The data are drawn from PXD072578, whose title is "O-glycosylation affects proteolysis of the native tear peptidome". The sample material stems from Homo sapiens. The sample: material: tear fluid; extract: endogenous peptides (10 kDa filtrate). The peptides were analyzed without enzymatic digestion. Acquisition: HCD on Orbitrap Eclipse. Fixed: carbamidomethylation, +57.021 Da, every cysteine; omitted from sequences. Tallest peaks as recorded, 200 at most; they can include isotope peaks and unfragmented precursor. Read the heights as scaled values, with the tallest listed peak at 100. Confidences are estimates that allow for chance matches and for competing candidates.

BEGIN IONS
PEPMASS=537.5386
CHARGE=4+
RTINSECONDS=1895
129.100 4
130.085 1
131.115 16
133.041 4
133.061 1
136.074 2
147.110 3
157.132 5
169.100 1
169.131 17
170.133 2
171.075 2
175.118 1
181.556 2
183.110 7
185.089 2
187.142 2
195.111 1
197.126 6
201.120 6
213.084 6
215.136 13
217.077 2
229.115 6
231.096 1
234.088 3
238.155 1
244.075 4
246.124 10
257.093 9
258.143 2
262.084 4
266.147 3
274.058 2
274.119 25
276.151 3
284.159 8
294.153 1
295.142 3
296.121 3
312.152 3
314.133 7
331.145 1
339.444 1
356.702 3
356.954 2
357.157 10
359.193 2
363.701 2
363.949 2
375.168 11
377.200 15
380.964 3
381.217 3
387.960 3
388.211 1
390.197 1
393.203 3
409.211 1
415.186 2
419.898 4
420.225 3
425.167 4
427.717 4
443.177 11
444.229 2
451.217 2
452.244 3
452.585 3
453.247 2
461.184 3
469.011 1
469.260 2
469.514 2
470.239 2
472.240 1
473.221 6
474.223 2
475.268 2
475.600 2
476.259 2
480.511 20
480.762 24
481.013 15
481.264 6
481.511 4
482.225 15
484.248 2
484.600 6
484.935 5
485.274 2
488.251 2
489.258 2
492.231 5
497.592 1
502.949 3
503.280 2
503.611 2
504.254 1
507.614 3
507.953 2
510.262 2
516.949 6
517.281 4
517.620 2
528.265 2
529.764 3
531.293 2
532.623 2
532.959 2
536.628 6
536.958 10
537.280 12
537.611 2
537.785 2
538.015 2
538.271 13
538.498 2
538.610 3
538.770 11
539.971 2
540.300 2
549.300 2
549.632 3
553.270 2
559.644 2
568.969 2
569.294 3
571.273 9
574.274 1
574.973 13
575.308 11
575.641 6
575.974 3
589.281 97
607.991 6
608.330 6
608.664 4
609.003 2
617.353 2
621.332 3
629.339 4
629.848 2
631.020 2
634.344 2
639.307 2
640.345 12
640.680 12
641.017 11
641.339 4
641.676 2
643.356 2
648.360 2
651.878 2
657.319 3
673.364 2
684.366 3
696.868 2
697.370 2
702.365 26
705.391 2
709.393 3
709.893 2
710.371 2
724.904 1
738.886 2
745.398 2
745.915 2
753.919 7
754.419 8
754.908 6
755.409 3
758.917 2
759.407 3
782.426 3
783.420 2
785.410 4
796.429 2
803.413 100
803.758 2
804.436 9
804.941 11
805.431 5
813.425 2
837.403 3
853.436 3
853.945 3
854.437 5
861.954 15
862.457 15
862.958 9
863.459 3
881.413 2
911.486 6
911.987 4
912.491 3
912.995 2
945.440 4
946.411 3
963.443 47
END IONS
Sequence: LDPVDTPNPTRRKPGKCPV 90%
Modified residues: only the fixed ones
Chemical formula: C92H155N29O28S
Calculated monoisotopic mass: 2146.1317 Da
Backbone bonds with an ion: 10 of 18
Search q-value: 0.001
Organism: Homo sapiens
Order not shown by the fragments: L1-D2, P9-K13, P14-K16, P18-V19
Labelled peaks:
- y2 +PV, 215.136
- y3 +C, 375.168
- y11^2, 648.360
- y12^2 +N, 705.391
- y13^2 +P, 753.919
- y13^3, 502.949
- y14^2 +T, 804.436
- y15^2 +D, 861.954
- y15^3, 574.973
- y16^2 +V, 911.486
- y16^3, 607.991
- y17^3 +P, 640.345
- y17^4, 480.511
- b2 +LD, 229.115
- b13^2, 745.915
- y2-18, 197.126
- y3-18, 357.157
- y12-17^2, 696.868
- y13-17^2, 745.398
- y15-17^2, 853.436
- b14-18^2, 785.410
- a2, 201.120
- immonium C(cam), 133.041
- y17^4 isotope, 480.762
- y17^4 2nd isotope, 481.013
- y17^4 3rd isotope, 481.264
- y13^3 isotope, 503.280
- y13^3 2nd isotope, 503.611
- y15^3 isotope, 575.308
- y15^3 2nd isotope, 575.641
- y15^3 3rd isotope, 575.974
- y16^3 isotope, 608.330
- y16^3 2nd isotope, 608.664
- y16^3 3rd isotope, 609.003
- y17^3 isotope, 640.680
- y17^3 2nd isotope, 641.017
- y12-17^2 isotope, 697.370
- y13^2 isotope, 754.419
- y14^2 isotope, 804.941
- y15-17^2 isotope, 853.945
- y15^2 isotope, 862.457
- y15^2 2nd isotope, 862.958
- y15^2 3rd isotope, 863.459
- y16^2 isotope, 911.987
- y16^2 2nd isotope, 912.491
- y16^2 3rd isotope, 912.995